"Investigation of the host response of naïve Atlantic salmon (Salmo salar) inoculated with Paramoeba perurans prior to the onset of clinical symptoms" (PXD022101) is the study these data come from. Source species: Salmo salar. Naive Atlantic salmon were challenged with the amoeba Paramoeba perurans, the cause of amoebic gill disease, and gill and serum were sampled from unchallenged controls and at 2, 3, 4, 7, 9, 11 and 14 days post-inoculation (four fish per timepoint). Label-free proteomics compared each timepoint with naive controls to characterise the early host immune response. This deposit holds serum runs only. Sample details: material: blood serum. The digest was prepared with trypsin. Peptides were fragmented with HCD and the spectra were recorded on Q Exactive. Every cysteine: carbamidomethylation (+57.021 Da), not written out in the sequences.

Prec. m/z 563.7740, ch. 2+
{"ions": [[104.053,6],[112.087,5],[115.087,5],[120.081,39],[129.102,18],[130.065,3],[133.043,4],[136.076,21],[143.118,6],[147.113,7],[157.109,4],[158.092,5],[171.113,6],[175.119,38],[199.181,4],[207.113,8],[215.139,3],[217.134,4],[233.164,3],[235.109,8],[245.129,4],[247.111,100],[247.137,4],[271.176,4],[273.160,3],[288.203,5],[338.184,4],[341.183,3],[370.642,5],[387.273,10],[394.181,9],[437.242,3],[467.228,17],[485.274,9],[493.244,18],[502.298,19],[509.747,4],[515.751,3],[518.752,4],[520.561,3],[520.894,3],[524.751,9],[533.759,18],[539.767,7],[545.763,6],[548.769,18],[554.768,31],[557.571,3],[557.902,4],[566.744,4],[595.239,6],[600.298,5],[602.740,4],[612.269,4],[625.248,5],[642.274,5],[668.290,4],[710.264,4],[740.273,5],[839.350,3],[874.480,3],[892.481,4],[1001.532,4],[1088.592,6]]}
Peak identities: 175.119 -> y1 +R, 288.203 -> y2 +L, 387.273 -> y3 +V, 502.298 -> y4 +D, 625.248 -> b6, 740.273 -> b7 +D, 839.350 -> b8 +V, 157.109 -> y1-H2O, 158.092 -> y1-NH3, 271.176 -> y2-NH3, 485.274 -> y4-NH3, 341.183 -> b4-H2O, 554.768 -> precursor-H2O++, 112.087 -> immonium R-NH3
First choice: SASILDDVLR with a calcium ion in place of two protons (+37.947 Da) (unlocalised) [0.40]